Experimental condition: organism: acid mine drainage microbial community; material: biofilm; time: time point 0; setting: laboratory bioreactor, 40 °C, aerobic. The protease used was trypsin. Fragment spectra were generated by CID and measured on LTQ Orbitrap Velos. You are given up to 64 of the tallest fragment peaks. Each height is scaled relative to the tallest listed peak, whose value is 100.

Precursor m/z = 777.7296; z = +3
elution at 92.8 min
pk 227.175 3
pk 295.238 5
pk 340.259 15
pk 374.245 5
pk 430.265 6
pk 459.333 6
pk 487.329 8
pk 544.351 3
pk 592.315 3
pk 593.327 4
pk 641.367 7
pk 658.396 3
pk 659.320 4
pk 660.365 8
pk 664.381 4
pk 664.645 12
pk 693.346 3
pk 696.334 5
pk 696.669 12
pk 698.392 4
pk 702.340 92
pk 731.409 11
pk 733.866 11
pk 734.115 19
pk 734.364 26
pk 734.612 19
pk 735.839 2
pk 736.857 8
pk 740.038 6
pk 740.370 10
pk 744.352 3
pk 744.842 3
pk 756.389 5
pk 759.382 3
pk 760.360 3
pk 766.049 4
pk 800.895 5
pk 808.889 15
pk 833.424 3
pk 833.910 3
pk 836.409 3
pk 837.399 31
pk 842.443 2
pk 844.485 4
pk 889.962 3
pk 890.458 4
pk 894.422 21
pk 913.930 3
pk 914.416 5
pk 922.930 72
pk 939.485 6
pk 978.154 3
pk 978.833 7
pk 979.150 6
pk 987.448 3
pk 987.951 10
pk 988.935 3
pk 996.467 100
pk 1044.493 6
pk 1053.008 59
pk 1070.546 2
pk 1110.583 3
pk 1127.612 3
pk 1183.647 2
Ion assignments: y6 = 660.365, y7 +A = 731.409, y8 +I = 844.485, y11 2+ +AMH = 592.315, y13 2+ +SD = 693.346, y14 2+ +S = 736.857, y16 2+ +GS = 808.889, y17 2+ +G = 837.399, y18 2+ +N = 894.422, y19 2+ +G = 922.930, y20 2+ +F = 996.467, y20 3+ = 664.645, y21 2+ +I = 1053.008, y21 3+ = 702.340, y22 3+ +L = 740.038, b2 +IL = 227.175, b3 +I = 340.259, b4 +F = 487.329, b5 +G = 544.351, b6 +N = 658.396, b15 2+ = 744.352, b16 2+ +I = 800.895, b17 2+ +A = 836.409, y19-H2O 2+ = 913.930, y19-NH3 2+ = 914.416, y20-NH3 2+ = 987.951, y21-NH3 2+ = 1044.493, b6-NH3 = 641.367, b7-NH3 = 698.392, b9-NH3 = 842.443, b15-NH3 2+ = 735.839, a4 = 459.333, internal LIF = 374.245, y22 3+ isotope = 740.370
Top hit: ILIFGNGGSSSDAMHIAGELVSR (almost certain)
Mods: none | Monoisotopic mass: 2330.1689 Da | Precursor mass error: -0.8 ppm | Share of listed intensity explained: 75% | Measured neutral mass: 2330.167 Da | Order not shown by the fragments: G8-S9, S11-D12, A13-H15, G18-R23